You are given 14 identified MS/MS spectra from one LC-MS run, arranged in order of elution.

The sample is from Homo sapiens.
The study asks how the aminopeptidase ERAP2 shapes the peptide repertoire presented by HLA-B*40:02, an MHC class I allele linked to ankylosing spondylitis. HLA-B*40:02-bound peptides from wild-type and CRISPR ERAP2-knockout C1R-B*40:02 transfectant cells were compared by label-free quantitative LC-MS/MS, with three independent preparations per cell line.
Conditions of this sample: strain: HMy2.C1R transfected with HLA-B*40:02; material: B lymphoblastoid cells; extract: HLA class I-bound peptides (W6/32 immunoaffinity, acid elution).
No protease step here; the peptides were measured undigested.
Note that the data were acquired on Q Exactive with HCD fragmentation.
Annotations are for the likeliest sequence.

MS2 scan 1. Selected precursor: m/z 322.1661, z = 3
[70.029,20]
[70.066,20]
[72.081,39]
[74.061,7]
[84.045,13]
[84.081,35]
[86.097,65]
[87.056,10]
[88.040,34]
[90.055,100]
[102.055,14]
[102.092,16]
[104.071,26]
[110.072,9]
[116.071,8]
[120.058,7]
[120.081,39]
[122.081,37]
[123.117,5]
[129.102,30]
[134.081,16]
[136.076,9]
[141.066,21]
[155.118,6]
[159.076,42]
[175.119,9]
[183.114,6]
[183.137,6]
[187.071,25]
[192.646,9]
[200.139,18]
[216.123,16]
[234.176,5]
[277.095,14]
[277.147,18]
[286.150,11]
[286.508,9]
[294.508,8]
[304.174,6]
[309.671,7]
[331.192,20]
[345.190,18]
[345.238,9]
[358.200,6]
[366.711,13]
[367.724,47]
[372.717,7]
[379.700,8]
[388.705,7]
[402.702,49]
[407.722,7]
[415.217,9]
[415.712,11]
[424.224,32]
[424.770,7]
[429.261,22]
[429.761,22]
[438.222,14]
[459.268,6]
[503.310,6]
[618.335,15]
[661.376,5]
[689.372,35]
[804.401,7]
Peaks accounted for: {"90.055": "y1", "187.071": "b2", "618.335": "b5", "309.671": "b5²⁺", "689.372": "b6", "345.190": "b6²⁺", "804.401": "b7", "402.702": "b7²⁺", "438.222": "b8²⁺", "159.076": "a2", "661.376": "a6", "503.310": "KRFA internal", "84.045": "imm. E-H2O", "84.081": "imm. K-NH3", "88.040": "imm. D", "102.055": "imm. E", "120.081": "imm. F"}
Best candidate: GEKRFADAA
Estimated probability: 98%

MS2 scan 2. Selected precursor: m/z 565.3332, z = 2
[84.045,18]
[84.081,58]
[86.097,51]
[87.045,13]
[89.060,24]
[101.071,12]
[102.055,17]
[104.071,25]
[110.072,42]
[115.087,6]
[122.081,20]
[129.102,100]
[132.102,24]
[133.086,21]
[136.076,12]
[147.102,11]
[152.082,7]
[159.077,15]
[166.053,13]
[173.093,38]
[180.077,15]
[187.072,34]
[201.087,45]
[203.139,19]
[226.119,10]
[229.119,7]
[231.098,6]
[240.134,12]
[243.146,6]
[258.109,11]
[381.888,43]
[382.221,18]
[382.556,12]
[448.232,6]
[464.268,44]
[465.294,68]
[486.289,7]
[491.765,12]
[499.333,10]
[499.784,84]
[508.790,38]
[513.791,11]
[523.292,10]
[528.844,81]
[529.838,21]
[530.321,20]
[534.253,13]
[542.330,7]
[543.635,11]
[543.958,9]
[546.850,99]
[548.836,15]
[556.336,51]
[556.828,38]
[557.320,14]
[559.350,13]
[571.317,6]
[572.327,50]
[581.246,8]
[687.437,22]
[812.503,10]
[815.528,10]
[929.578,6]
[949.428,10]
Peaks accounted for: {"132.102": "y1", "203.139": "y2", "559.350": "y5", "687.437": "y6", "815.528": "y7", "929.578": "y8", "465.294": "y8²⁺", "201.087": "b2", "571.317": "b5", "812.503": "b7", "464.268": "b8²⁺", "499.784": "b9²⁺", "173.093": "a2", "556.336": "p-H2O²⁺", "556.828": "p-NH3²⁺", "499.333": "NKKK internal", "84.045": "imm. E-H2O", "84.081": "imm. K-NH3", "86.097": "imm. L/I", "102.055": "imm. E"}
Best candidate: AENKKKIDAL
Estimated probability: 99%

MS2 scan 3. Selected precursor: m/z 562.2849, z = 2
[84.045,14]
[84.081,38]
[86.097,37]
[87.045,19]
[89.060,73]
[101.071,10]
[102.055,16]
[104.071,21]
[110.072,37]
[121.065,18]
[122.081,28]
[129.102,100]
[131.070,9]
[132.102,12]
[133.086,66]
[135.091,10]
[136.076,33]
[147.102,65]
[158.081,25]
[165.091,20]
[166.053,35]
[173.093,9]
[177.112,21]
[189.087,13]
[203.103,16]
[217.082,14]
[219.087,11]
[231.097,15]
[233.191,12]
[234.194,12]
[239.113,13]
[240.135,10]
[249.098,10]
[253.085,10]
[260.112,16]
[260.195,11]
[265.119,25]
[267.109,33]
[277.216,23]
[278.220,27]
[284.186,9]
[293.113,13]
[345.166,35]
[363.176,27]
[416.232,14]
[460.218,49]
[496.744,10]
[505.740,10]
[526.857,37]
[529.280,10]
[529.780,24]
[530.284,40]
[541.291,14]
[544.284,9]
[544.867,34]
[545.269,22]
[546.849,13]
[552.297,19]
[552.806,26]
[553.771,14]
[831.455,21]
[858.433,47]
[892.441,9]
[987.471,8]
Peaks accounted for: {"132.102": "y1", "260.195": "y2", "831.455": "y7", "416.232": "y7²⁺", "293.113": "b2", "496.744": "b8²⁺", "265.119": "a2", "553.771": "p-NH3²⁺", "84.045": "imm. E-H2O", "84.081": "imm. K-NH3", "86.097": "imm. L/I", "101.071": "imm. Q", "102.055": "imm. E", "136.076": "imm. Y"}
Best candidate: YEKQEGEKL
Estimated probability: 90%

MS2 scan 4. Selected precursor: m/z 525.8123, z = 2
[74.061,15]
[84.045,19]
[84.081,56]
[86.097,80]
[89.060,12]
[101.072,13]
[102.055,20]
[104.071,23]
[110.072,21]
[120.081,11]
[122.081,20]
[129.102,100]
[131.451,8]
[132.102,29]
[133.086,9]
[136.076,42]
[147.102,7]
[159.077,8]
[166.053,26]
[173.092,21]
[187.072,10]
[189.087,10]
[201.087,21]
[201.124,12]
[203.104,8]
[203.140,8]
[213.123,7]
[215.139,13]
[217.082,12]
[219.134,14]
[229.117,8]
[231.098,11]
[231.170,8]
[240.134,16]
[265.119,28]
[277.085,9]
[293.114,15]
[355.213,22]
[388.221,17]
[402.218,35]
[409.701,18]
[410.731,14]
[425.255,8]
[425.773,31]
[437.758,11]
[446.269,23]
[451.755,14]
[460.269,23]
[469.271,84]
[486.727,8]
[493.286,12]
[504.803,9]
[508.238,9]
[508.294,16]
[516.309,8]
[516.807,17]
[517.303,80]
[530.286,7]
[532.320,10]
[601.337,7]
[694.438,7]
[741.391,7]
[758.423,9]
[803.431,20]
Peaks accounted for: {"132.102": "y1", "231.170": "y2", "425.255": "y4", "694.438": "y6", "425.773": "y7²⁺", "201.087": "b2", "410.731": "b7²⁺", "460.269": "b8²⁺", "803.431": "b7-NH3", "402.218": "b7-NH3²⁺", "451.755": "b8-NH3²⁺", "173.092": "a2", "516.807": "p-H2O²⁺", "517.303": "p-NH3²⁺", "84.045": "imm. E-H2O", "86.097": "imm. L/I", "102.055": "imm. E", "110.072": "imm. H"}
Best candidate: AERIRGHVL
Estimated probability: 98%

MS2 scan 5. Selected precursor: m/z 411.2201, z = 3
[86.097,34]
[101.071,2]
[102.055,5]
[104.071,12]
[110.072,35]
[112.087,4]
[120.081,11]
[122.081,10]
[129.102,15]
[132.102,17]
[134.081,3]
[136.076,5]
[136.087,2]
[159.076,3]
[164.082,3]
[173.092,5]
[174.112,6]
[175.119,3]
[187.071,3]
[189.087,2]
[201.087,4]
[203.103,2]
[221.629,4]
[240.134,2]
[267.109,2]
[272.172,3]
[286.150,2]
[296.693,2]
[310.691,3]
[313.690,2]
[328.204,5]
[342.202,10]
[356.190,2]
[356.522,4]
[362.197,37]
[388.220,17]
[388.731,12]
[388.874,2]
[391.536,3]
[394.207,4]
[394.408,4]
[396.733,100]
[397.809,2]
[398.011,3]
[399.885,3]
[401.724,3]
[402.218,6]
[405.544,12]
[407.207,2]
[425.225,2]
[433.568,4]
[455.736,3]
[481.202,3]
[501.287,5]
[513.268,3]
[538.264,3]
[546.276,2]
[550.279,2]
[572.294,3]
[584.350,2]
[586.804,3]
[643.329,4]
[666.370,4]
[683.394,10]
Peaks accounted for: {"546.276": "y4", "643.329": "y5", "286.150": "b2", "221.629": "b3²⁺", "455.736": "b7²⁺", "425.225": "b3-NH3", "572.294": "b4-NH3", "405.544": "p-NH3³⁺", "102.055": "imm. E", "110.072": "imm. H", "112.087": "imm. R-NH3", "120.081": "imm. F"}
Best candidate: RERFPSHRF
Estimated probability: 99%

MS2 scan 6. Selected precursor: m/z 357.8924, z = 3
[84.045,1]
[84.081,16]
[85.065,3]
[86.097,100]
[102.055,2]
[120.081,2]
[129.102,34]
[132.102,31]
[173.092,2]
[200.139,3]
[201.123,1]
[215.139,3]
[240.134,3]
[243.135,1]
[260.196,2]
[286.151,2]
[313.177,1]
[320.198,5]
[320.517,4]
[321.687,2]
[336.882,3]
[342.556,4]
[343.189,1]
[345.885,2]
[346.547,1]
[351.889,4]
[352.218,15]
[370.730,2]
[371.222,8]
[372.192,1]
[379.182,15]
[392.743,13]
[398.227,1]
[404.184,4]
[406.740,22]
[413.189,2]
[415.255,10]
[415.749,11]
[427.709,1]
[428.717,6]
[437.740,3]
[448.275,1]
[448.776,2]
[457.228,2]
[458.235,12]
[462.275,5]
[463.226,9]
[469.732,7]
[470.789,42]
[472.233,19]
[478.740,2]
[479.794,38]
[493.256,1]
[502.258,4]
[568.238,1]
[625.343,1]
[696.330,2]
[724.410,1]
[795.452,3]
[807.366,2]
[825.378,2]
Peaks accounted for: {"132.102": "y1", "260.196": "y2", "286.151": "b2", "321.687": "b5²⁺", "371.222": "b6²⁺", "406.740": "b7²⁺", "470.789": "b8²⁺", "625.343": "b5-NH3", "313.177": "b5-NH3²⁺", "724.410": "b6-NH3", "795.452": "b7-NH3", "398.227": "b7-NH3²⁺", "462.275": "b8-NH3²⁺", "351.889": "p-H2O³⁺", "352.218": "p-NH3³⁺", "200.139": "AK internal", "201.123": "VT internal", "84.045": "imm. E-H2O", "84.081": "imm. K-NH3", "86.097": "imm. L/I", "102.055": "imm. E"}
Best candidate: RERVTVAKL
Estimated probability: 99%

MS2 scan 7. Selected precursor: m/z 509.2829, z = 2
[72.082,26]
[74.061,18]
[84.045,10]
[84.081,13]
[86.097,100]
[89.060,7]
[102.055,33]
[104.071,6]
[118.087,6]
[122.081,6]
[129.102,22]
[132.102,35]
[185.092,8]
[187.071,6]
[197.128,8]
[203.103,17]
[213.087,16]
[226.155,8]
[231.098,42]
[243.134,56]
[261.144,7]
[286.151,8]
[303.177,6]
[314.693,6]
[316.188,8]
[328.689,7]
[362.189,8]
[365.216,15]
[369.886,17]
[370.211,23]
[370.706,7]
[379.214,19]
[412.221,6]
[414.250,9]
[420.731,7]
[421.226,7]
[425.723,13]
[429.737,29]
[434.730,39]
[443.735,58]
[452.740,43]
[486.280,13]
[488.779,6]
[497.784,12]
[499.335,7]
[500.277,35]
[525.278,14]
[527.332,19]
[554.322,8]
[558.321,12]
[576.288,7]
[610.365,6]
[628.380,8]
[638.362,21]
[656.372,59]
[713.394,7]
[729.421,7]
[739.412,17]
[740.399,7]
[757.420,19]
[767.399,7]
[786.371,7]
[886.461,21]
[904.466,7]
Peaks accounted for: {"132.102": "y1", "261.144": "y2", "362.189": "y3", "286.151": "b2", "414.250": "b3", "527.332": "b4", "656.372": "b5", "328.689": "b5²⁺", "757.420": "b6", "379.214": "b6²⁺", "886.461": "b7", "443.735": "b7²⁺", "243.134": "y2-H2O", "638.362": "b5-H2O", "739.412": "b6-H2O", "740.399": "b6-NH3", "370.211": "b6-H2O²⁺", "434.730": "b7-H2O²⁺", "499.335": "a4", "628.380": "a5", "729.421": "a6", "500.277": "p-H2O²⁺", "203.103": "ET-CO internal", "213.087": "ET-H2O internal", "231.098": "ET internal", "74.061": "imm. T", "84.045": "imm. E-H2O", "84.081": "imm. K-NH3", "86.097": "imm. L/I", "102.055": "imm. E"}
Best candidate: REKIETEL
Estimated probability: 95%

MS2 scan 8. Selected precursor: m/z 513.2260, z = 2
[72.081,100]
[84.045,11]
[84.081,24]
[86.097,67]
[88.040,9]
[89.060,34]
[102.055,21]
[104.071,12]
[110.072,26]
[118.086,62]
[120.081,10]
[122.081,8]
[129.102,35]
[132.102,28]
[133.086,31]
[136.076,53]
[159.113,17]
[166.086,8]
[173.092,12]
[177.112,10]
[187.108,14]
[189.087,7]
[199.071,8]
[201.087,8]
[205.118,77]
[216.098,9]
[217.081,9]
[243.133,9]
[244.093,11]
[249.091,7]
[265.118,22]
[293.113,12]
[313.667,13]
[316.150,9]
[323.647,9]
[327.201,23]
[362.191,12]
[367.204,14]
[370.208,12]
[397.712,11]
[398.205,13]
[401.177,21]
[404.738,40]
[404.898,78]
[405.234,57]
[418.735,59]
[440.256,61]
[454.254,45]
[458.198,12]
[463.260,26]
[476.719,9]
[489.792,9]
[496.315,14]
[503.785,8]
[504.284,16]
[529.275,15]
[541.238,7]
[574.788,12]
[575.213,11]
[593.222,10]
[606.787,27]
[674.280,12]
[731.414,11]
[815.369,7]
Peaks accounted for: {"118.086": "y1", "205.118": "y2", "244.093": "b2", "593.222": "b5", "187.108": "y2-H2O", "316.150": "y3-H2O", "575.213": "b5-H2O", "674.280": "b6-H2O", "216.098": "a2", "72.081": "imm. V", "84.045": "imm. E-H2O", "102.055": "imm. E"}
Best candidate: NETM[Oxidation]TVESV
Estimated probability: 99%

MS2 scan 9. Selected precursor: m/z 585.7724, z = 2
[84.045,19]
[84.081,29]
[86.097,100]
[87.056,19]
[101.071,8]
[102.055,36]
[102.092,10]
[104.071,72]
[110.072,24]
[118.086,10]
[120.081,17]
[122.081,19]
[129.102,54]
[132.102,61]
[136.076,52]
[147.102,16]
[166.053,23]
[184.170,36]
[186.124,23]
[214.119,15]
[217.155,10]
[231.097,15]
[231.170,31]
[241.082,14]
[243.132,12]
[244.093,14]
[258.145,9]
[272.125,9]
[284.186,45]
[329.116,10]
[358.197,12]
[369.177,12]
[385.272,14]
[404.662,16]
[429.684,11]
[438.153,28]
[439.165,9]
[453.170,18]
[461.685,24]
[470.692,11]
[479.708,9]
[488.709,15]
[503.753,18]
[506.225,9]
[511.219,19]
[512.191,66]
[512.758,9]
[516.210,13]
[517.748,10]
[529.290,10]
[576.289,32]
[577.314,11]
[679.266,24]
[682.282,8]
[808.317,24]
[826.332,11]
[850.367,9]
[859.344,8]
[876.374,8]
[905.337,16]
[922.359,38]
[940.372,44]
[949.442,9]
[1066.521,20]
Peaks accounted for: {"132.102": "y1", "231.170": "y2", "826.332": "b6", "940.372": "b7", "470.692": "b7²⁺", "241.082": "b2-H2O", "369.177": "b3-H2O", "516.210": "b4-H2O", "808.317": "b6-H2O", "404.662": "b6-H2O²⁺", "876.374": "b7-CH4SO", "922.359": "b7-H2O", "461.685": "b7-H2O²⁺", "511.219": "b8-H2O²⁺", "102.055": "a1", "231.097": "a2", "506.225": "YENV internal", "84.045": "imm. E-H2O", "84.081": "imm. K-NH3", "86.097": "imm. L/I", "87.056": "imm. N", "136.076": "imm. Y"}
Best candidate: EEKM[Oxidation]YENVL
Estimated probability: 90%

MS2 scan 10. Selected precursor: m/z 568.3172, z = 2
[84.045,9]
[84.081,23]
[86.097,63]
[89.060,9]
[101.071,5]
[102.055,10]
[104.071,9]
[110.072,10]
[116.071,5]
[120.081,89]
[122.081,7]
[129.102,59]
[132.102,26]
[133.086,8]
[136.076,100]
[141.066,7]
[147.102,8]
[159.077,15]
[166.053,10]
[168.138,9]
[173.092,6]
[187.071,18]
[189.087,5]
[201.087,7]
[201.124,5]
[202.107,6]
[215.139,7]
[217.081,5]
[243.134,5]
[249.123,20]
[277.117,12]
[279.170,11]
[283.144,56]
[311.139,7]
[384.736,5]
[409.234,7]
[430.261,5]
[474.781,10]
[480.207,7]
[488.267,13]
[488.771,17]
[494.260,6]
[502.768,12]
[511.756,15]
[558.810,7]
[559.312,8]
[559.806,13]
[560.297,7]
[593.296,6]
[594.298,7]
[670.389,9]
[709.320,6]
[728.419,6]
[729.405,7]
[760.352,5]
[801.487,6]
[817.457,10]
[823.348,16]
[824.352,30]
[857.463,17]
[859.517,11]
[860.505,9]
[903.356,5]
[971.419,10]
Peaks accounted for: {"132.102": "y1", "279.170": "y2", "859.517": "y7", "430.261": "y7²⁺", "277.117": "b2", "729.405": "b6", "857.463": "b7", "502.768": "b8²⁺", "494.260": "b8-NH3²⁺", "249.123": "a2", "559.312": "p-H2O²⁺", "559.806": "p-NH3²⁺", "84.045": "imm. E-H2O", "84.081": "imm. K-NH3", "86.097": "imm. L/I", "101.071": "imm. Q", "102.055": "imm. E", "120.081": "imm. F"}
Best candidate: FEKRPAQFL
Estimated probability: 95%

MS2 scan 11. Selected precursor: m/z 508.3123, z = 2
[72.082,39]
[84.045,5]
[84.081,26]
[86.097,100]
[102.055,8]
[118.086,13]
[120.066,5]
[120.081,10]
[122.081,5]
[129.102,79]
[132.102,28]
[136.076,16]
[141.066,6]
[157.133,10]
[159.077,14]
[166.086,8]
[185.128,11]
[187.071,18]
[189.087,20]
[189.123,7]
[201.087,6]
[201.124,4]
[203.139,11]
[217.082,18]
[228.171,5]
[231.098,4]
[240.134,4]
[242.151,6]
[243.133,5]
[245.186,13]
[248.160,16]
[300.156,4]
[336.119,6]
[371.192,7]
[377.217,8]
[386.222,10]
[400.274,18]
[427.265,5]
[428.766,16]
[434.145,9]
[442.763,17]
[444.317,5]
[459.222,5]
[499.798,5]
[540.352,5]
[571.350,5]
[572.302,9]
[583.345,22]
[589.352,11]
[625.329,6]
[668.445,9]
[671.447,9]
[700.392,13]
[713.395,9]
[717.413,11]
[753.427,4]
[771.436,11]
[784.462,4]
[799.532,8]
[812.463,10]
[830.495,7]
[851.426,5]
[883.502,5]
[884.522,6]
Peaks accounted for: {"132.102": "y1", "245.186": "y2", "444.317": "y4", "671.447": "y6", "799.532": "y7", "400.274": "y7²⁺", "217.082": "b2", "459.222": "b4", "572.302": "b5", "700.392": "b6", "771.436": "b7", "386.222": "b7²⁺", "884.522": "b8", "442.763": "b8²⁺", "753.427": "b7-H2O", "377.217": "b7-H2O²⁺", "189.087": "a2", "499.798": "p-NH3²⁺", "427.265": "NLKA internal", "84.045": "imm. E-H2O", "84.081": "imm. K-NH3", "86.097": "imm. L/I", "102.055": "imm. E"}
Best candidate: SEKNLKALL
Estimated probability: 99%
Likely also present: GEIQEIVKT/2 at m/z 508.78, with y1 120.066, b2 187.071, y2 248.160, b3 300.156, y5 589.352, y6 717.413, y7 830.495

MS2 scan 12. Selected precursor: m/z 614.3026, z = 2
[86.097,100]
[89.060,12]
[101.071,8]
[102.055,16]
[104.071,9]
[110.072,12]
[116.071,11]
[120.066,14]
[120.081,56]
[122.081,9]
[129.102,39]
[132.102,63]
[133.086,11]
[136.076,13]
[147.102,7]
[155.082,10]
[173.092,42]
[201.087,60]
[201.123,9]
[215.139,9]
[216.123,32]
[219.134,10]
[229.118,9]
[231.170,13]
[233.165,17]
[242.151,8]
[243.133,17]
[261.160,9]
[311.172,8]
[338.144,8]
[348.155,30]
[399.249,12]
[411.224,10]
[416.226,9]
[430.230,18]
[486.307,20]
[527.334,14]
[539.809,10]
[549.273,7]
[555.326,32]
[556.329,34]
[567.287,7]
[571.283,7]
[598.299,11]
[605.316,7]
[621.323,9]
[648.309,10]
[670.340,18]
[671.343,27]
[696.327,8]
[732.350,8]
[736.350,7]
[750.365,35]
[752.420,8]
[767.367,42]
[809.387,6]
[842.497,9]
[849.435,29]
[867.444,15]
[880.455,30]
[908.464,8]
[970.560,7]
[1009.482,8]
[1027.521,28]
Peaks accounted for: {"120.066": "y1", "219.134": "y2", "430.230": "y4", "567.287": "y5", "696.327": "y6", "767.367": "y7", "880.455": "y8", "1027.521": "y9", "201.087": "b2", "348.155": "b3", "1009.482": "b9", "102.055": "y1-H2O", "201.123": "y2-H2O", "549.273": "y5-H2O", "173.092": "a2", "233.165": "FL-CO internal", "261.160": "FL internal", "311.172": "PNV internal", "338.144": "AEH internal", "86.097": "imm. L/I", "110.072": "imm. H", "120.081": "imm. F"}
Best candidate: AEFLAEHPNVT
Estimated probability: 99%

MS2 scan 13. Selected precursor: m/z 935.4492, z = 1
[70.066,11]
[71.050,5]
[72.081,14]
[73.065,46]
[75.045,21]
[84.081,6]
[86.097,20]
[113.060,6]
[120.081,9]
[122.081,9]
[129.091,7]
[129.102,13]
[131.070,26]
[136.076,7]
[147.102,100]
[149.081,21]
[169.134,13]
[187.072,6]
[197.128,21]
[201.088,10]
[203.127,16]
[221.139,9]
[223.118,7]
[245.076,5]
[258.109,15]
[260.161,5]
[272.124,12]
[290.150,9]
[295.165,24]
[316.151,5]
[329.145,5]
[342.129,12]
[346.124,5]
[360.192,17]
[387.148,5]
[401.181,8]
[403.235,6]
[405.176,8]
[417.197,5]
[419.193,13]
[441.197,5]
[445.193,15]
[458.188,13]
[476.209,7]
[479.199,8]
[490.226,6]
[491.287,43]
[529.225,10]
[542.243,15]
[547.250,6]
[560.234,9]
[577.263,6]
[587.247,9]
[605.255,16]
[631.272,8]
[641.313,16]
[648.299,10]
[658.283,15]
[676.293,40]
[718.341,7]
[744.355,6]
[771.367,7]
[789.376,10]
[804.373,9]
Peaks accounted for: {"260.161": "y3", "187.072": "b2", "258.109": "b3", "387.148": "b4", "458.188": "b5", "605.255": "b6", "676.293": "b7", "789.376": "b8", "587.247": "b6-H2O", "658.283": "b7-H2O", "771.367": "b8-H2O", "577.263": "a6", "648.299": "a7", "86.097": "imm. L/I", "120.081": "imm. F"}
Best candidate: GEAEAFAIGA
Estimated probability: 99%

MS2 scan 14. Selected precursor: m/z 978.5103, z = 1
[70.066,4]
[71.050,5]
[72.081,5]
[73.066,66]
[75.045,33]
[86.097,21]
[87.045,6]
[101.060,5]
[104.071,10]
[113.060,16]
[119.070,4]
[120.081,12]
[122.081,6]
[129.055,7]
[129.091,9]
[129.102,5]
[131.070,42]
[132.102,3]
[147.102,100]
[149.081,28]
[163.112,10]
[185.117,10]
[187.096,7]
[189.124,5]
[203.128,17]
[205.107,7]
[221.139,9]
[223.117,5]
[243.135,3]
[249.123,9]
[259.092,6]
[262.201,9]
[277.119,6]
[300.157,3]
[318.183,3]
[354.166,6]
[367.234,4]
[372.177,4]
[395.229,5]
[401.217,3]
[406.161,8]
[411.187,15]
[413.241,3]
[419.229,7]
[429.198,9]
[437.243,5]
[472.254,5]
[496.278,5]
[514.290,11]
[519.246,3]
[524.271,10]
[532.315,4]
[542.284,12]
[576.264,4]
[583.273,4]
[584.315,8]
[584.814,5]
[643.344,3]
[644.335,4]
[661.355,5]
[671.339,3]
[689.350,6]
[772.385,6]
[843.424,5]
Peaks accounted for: {"189.124": "y2", "437.243": "y4", "259.092": "b2", "372.177": "b3", "429.198": "b4", "542.284": "b5", "689.350": "b6", "419.229": "y4-H2O", "532.315": "y5-H2O", "411.187": "b4-H2O", "524.271": "b5-H2O", "671.339": "b6-H2O", "772.385": "b7-H2O", "843.424": "b8-H2O", "514.290": "a5", "661.355": "a6", "72.081": "imm. V", "86.097": "imm. L/I", "120.081": "imm. F"}
Best candidate: EELGLFTAV
Estimated probability: 99%